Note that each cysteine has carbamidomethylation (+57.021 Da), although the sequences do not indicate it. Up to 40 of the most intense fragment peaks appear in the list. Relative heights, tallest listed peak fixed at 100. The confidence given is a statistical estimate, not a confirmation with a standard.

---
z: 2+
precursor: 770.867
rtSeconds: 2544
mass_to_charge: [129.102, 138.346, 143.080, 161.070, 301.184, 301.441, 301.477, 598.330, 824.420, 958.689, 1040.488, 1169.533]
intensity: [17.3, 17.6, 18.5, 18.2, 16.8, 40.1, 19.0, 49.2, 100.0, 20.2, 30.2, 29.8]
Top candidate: AAAGTESEPEPGATPR
Estimated confidence: strong
Formula: C63H101N19O26
Monoisotopic mass: 1539.7165 Da
Share of listed intensity explained: 60%
Residues the ladder does not order: A3-T5, S7-E8, P9-E10, P11-R16
Ions assigned: y_6 598.330, y_8 +PE 824.420, y_10 +SE 1040.488, y_11 +E 1169.533, b_2 +AA 143.080

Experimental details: This one is from Sus scrofa domesticus. The sample was digested using trypsin. Note that the data were acquired on Q Exactive HF with HCD fragmentation.